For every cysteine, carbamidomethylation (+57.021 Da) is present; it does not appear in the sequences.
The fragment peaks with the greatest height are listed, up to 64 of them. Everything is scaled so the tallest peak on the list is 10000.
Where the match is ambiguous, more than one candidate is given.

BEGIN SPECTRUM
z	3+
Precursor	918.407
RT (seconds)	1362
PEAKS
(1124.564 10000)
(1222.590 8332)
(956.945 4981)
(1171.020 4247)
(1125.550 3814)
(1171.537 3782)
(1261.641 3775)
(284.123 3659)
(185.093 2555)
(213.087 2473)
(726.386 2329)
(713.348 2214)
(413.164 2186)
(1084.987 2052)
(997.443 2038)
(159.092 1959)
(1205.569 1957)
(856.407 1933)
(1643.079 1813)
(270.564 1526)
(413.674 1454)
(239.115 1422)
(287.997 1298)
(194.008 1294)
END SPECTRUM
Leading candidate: DPAEGDGAQPEETPRDGDKPEETQGK
Confidence: low
Precursor neutral mass: 2752.199 Da
What each peak is:
185.093 a2
213.087 b2
284.123 b3
413.164 b4
956.945 y17^2+
1084.987 y20^2+
1171.020 y22^2+

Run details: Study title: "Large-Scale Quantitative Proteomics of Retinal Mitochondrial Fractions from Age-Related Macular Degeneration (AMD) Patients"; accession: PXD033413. The biological material was derived from Homo sapiens. Recorded for this sample: material: retinal pigment epithelium, organelle-enriched fraction; clinical group: no AMD (Minnesota Grading System stage 1). Digested with trypsin. The instrument used was Orbitrap Fusion Lumos.